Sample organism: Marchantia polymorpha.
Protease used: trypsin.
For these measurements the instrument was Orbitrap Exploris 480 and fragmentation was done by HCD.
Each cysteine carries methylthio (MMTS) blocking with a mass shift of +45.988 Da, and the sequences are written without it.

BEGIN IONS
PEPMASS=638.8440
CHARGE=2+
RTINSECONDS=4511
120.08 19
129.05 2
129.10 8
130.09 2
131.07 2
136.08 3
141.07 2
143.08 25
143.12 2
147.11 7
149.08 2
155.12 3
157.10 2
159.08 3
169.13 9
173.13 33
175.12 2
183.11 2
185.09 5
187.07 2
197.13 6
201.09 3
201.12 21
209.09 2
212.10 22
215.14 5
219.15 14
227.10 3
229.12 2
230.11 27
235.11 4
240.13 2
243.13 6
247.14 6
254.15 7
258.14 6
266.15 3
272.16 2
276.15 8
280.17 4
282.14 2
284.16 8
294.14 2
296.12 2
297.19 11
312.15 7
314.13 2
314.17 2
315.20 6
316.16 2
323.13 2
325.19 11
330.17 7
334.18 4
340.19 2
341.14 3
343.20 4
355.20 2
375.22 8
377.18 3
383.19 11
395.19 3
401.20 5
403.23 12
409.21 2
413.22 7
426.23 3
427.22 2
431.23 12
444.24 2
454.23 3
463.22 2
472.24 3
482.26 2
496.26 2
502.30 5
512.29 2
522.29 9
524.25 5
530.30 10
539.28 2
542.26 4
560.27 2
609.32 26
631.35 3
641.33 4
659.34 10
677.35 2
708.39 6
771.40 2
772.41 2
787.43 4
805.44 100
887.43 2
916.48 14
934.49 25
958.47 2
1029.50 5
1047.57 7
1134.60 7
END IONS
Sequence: AASLEPVSFVEK
Posterior probability: 99%
Mods: none | Calculated monoisotopic mass: 1275.6711 Da | Precursor error: +1.9 ppm | Explained intensity: 81% | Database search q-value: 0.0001
Fragment matches: 120.08 (Imm-F), 129.10 (y1-H2O), 130.09 (y1-NH3), 141.07 (internal AS-H2O), 143.08 (b2), 147.11 (y1), 159.08 (internal AS), 169.13 (internal PV-CO), 173.13 (internal SL-CO), 183.11 (internal SL-H2O), 197.13 (internal PV), 201.12 (internal SL), 209.09 (internal EP-H2O), 212.10 (b3-H2O), 215.14 (internal LE-CO), 219.15 (internal FV-CO), 227.10 (internal EP), 229.12 (internal VE), 230.11 (b3), 235.11 (internal SF), 243.13 (internal LE), 247.14 (internal FV), 254.15 (internal ASL-H2O), 258.14 (y2-H2O), 266.15 (internal PVS-H2O), 272.16 (internal ASL), 276.15 (y2), 284.16 (internal PVS), 312.15 (internal SLE-H2O), 315.20 (a4), 316.16 (internal VSF-H2O), 325.19 (b4-H2O), 330.17 (internal SLE), 334.18 (internal VSF), 340.19 (internal LEP), 343.20 (b4), 375.22 (y3), 401.20 (internal ASLE), 403.23 (y7 2+), 427.22 (internal SLEP), 431.23 (internal PVSF), 444.24 (a5), 454.23 (b5-H2O), 463.22 (internal SFVE), 472.24 (b5), 522.29 (y4), 530.30 (internal PVSFV), 609.32 (y5), 659.34 (internal PVSFVE), 708.39 (y6), 787.43 (y7-H2O), 805.44 (y7), 916.48 (y8-H2O), 934.49 (y8), 1047.57 (y9), 1134.60 (y10)